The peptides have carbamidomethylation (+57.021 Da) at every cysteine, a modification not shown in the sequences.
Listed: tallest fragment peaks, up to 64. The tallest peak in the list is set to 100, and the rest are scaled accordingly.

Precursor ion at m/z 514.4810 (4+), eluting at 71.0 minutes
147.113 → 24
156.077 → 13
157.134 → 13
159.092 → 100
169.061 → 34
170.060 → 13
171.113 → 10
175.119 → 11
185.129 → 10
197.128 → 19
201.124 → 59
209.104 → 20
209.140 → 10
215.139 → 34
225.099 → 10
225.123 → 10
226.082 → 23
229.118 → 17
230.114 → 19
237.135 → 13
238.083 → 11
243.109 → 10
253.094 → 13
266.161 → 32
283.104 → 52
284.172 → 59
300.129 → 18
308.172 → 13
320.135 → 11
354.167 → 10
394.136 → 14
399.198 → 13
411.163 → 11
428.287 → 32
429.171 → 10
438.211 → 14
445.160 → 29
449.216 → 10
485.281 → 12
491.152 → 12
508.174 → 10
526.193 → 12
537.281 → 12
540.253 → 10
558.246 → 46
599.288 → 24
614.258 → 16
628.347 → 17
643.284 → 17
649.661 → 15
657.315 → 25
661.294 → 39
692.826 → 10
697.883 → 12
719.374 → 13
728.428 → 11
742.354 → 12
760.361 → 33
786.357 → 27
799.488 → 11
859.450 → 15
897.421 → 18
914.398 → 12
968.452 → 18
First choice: EGNQNEWTQAHVFDDHK
Estimated confidence: confident, 99%
Modifications: none
Formula: C88H123N27O31
Theoretical neutral mass: 2053.8878 Da
Backbone bonds with an ion: 9 of 16
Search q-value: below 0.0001
Measured neutral mass: 2053.895 Da
Order taken from the database: E1-Q4, N5-W7, T8-Q9, F13-D14
Annotated peaks: y1 (147.113), y2 (284.172), y3 (399.198), y5 (661.294), y6 (760.361), y7 (897.421), y7++ (449.216), y8 (968.452), y10++ (599.288), b4 (429.171), y2-H2O (266.161), y5-H2O (643.284), y6-H2O (742.354), y9-NH3++ (540.253), b2-H2O (169.061), b3-H2O (283.104), b4-H2O (411.163), b5-NH3 (526.193), int GNQ (300.129), int AHV (308.172), int TQAH (438.211), W immonium (159.092)

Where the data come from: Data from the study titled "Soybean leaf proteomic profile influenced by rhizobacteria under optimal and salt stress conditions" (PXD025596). The sample material stems from Glycine max. Experimental condition: material: leaf; setting: growth chamber, vermiculite; time: 28 days after planting. Digestion: trypsin. Measured on Q Exactive HF.